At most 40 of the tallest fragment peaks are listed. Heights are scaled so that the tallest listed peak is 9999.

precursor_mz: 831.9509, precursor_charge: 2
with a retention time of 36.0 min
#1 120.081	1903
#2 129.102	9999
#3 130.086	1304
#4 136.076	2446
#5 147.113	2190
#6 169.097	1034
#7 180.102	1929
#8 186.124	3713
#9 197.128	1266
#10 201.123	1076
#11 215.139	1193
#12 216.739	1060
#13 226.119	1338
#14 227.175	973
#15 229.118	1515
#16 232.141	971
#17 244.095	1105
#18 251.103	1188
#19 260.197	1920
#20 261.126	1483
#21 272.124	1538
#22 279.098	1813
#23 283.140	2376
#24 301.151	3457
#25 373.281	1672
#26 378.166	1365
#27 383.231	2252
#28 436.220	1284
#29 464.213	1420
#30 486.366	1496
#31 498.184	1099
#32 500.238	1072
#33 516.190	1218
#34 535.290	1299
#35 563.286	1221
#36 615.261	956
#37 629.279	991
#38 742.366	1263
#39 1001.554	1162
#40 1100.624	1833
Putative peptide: GKDYVVEDGDVLLIK (99%)
PTMs: none
Elemental formula: C75H123N17O25
Calculated mass: 1661.8876 Da
Precursor error: -0.2 ppm
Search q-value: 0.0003
Protein: Obg-like ATPase 1 (AA0117_g406, A0A177DR45)
Residues: 373-387
Precursor neutral mass: 1661.887 Da
Fragment assignments:
129.102,y1-H2O+
130.086,y1-NH3+
136.076,Imm-Y
147.113,y1+
169.097,b2-NH3+
186.124,b2+
260.197,y2+
272.124,internal GDV
283.140,b3-H2O+
301.151,b3+
373.281,y3+
378.166,internal DYV
436.220,a4+
464.213,b4+
486.366,y4+
535.290,a5+
563.286,b5+
1001.554,y9+
1100.624,y10+

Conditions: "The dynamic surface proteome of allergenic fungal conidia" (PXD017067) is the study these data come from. Live conidia washed in ammonium bicarbonate, shaved with trypsin for 5 min, filtered and dried; secreted proteins purified by C4 SPE and digested. Nano-RSLC C18 reversed-phase, Q Exactive Plus/HF, positive mode, Top10 DDA with HCD. Sample details: organism: Alternaria alternata; material: resting conidia. Digest: trypsin.